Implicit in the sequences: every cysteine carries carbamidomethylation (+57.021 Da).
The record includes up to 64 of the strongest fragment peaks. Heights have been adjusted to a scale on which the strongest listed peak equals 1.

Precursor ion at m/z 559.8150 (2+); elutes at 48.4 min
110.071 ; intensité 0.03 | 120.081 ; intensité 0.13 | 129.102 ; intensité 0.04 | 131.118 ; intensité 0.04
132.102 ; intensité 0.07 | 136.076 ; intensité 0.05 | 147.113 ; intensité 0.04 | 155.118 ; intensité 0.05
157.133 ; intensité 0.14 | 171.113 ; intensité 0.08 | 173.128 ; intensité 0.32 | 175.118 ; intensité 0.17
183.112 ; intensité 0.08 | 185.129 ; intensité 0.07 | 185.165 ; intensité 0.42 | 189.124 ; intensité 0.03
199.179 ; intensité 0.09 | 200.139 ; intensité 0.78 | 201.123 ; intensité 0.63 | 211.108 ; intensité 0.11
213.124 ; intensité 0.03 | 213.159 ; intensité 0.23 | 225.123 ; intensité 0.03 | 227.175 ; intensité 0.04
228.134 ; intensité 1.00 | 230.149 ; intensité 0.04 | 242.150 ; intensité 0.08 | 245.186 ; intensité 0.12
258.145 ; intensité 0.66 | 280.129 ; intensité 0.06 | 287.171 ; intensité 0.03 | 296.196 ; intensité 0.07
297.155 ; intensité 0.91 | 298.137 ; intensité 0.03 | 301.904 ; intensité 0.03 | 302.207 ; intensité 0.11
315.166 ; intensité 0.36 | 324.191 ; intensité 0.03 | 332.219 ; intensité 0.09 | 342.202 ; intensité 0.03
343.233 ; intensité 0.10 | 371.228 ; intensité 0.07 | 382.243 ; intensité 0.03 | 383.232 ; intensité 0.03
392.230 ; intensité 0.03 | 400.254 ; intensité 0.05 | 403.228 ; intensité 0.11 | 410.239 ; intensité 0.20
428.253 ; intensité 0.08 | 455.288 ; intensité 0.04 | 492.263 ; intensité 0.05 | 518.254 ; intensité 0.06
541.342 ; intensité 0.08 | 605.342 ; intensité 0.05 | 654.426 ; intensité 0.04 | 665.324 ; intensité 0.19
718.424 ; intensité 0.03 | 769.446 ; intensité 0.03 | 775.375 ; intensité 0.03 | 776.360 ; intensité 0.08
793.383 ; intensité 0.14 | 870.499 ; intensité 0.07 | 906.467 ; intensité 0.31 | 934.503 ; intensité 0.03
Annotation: 175.118: y1 +R, 403.228: y3 +LD, 518.254: y4 +D, 665.324: y5 +F, 793.383: y6 +Q, 906.467: y7 +L, 213.159: b2 +VI, 775.375: y6-H2O, 776.360: y6-NH3, 185.165: a2, 120.081: immonium F
Peptide: VILQFDLDR
Confidence: 0.99
Close rivals: -
Precursor error: +2.0 ppm
Cleavages seen: 6 of 8
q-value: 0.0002
Observed mass: 1117.615 Da

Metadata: The peptides come from proteins digested with trypsin. Instrument and fragmentation method: Q Exactive, HCD.